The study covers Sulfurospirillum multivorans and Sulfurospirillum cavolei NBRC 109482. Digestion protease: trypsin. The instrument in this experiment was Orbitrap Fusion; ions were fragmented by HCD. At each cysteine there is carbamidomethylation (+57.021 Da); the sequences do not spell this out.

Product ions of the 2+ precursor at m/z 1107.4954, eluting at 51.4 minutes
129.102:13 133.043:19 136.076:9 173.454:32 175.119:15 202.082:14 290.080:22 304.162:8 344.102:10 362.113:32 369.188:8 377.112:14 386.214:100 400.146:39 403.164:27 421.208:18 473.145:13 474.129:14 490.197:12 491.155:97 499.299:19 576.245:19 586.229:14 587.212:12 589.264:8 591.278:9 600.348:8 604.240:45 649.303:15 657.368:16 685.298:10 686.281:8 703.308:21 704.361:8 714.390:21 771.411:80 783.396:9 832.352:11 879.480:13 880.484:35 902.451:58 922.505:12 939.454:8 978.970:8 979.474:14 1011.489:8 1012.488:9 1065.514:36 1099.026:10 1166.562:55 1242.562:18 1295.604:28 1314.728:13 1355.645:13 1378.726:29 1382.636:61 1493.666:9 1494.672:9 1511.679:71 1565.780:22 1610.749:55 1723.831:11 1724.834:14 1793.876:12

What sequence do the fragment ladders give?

With a charge of 2+, the precursor at m/z 1107.4954 amounts to 2212.976 Da as a neutral molecule.

For the y series, read from the C-terminus and start from water plus a proton (19.018):
y1 175.119: +156.101 = R
y3 386.214: +211.095 = possibly N + P (order not shown)
y4 499.299: +113.085 = L/I
y5 600.348: +101.049 = T
y6 657.368: +57.020 = G
y7 714.390: +57.022 = G
y8 771.411: +57.021 = G
y9 902.451: +131.040 = M
y10 1065.514: +163.063 = Y
y11 1166.562: +101.048 = T
y12 1295.604: +129.042 = E
y13 1382.636: +87.032 = S
y14 1511.679: +129.043 = E
y15 1610.749: +99.070 = V
y16 1723.831: +113.082 = L/I
Subtracting the last y ion from MH+: 490.15 = a gap (residues unknown)

Beginning at a proton (1.007), read the b ions from the N-terminus:
b2 202.082: +201.075 = possibly N + S (order not shown)
b3 362.113: +160.031 = C(+57.02)
b4 491.155: +129.042 = E
b5 604.240: +113.085 = L/I
b6 703.308: +99.068 = V
b7 832.352: +129.044 = E

So far the sequence reads [gap 201.075]CELVESETYMGGGTL[gap 211.095]R, with masses in place of the unread parts. L stands for leucine or isoleucine, which have the same mass.

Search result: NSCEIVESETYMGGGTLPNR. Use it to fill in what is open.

201.075 Da is NS, whose residues add up to 201.075.
211.095 Da is PN, whose residues add up to 211.096.
Calculated mass 2212.973 Da; observed 2212.976 Da.

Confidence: firm, 99%
Fragment annotation: 133.043 is imm(C(cam)) | 136.076 is imm(Y) | 175.119 is y_1 | 202.082 is b_2 | 290.080 is internal CE | 344.102 is b_3-H2O | 362.113 is b_3 | 369.188 is y_3-NH3 | 377.112 is internal SCE | 386.214 is y_3 | 403.164 is internal CEI | 473.145 is b_4-H2O | 474.129 is b_4-NH3 | 490.197 is internal SCEI | 491.155 is b_4 | 499.299 is y_4 | 576.245 is a_5 | 586.229 is b_5-H2O | 587.212 is b_5-NH3 | 600.348 is y_5 | 604.240 is b_5 | 657.368 is y_6 | 685.298 is b_6-H2O | 686.281 is b_6-NH3 | 703.308 is b_6 | 714.390 is y_7 | 771.411 is y_8 | 832.352 is b_7 | 902.451 is y_9 | 1065.514 is y_10 | 1166.562 is y_11 | 1295.604 is y_12 | 1382.636 is y_13 | 1493.666 is y_14-H2O | 1494.672 is y_14-H2O iso1 | 1511.679 is y_14 | 1610.749 is y_15 | 1723.831 is y_16 | 1724.834 is y_16 iso1
Further peaks fit a co-eluting peptide: KEYPMPIISTDTNETYVGR, 2+, precursor 1107.54. Ions: 421.208 is b_3 | 649.303 is b_5 | 939.454 is y_8 | 1242.562 is y_11 | 1355.645 is y_12 | 1565.780 is y_14 | 1793.876 is y_16